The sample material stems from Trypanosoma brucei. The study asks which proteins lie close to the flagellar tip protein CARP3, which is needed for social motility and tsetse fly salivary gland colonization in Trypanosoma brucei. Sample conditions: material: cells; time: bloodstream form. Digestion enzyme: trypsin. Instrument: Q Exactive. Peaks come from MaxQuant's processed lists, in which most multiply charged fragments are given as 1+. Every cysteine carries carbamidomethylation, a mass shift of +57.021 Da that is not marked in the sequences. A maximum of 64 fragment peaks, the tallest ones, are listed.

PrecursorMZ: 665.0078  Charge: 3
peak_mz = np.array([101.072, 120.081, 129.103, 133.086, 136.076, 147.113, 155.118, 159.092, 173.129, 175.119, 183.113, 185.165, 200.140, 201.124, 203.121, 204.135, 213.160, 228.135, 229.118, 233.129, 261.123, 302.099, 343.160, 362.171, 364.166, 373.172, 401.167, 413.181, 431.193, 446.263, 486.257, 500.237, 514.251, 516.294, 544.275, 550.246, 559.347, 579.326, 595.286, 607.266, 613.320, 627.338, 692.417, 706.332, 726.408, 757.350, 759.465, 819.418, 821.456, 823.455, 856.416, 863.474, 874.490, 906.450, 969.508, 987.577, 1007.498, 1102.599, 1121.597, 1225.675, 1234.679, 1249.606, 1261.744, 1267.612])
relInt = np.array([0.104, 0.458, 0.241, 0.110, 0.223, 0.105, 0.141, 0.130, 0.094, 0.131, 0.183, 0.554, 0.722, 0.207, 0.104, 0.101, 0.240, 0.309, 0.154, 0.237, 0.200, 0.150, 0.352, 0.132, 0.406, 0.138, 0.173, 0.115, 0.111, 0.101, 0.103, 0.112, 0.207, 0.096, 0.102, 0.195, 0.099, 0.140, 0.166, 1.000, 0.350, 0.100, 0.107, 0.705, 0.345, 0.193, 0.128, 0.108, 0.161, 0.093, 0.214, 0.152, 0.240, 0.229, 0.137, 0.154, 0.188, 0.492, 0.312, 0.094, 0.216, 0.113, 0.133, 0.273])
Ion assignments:
ion	m/z
y1 +K	147.113
y2 +G	204.135
y3 +C	364.166
y4 +W	550.246
y5 +G	607.266
y6 +V	706.332
y7 +L	819.418
y8 +S	906.450
y9 +T	1007.498
y11 +PY	1267.612
b2 +VI	213.160
b5 +GED	514.251
b6 +V	613.320
b7 +I	726.408
b8 +P	823.455
y1-H2O	129.103
y11-H2O	1249.606
a2	185.165
a5	486.257
SL-CO internal	173.129
SL-H2O internal	183.113
SL internal	201.124
PY-CO internal	233.129
PY internal	261.123
GED internal	302.099
PYT internal	362.171
GEDV internal	401.167
imm Y	136.076
imm W	159.092
Putative peptide: VIGEDVIPYTSLVGWCGK, probability 99%
Formula: C91H141N21O27S; Precursor mass error: -0.5 ppm; Share of listed intensity explained: 52%; Bonds covered: 14 of 17; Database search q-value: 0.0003; Protein match: Amidinotransferase (Tb04.2L9.440, Q581V1); Species: Trypanosoma brucei; Neutral mass: 1992.002 Da; Order not fixed by the main ion series: V1-I2, G3-D5